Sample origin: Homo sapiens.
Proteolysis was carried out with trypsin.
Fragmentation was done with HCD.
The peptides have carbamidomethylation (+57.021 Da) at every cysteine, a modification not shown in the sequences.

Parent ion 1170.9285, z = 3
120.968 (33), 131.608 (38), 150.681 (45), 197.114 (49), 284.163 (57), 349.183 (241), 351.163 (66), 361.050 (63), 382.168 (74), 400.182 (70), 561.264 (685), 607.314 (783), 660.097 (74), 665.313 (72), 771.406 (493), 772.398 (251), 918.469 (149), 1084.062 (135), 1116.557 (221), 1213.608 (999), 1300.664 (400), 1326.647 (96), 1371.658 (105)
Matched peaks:
y3 +SSR 349.183
y5 +PD 561.264
y7 +PI 771.406
y8 +F 918.469
y10 +PT 1116.557
y11 +P 1213.608
y11^2 607.314
y12 +S 1300.664
y21^2 1084.062
b14-H2O 1326.647
internal-PVS 284.163
internal-SPSQ 400.182
Match: LNTDSVADGLSSLAPVSPSQSLASPPTFPIPDSSR
Chance of being right: 0.60
Next best: anything else 0.40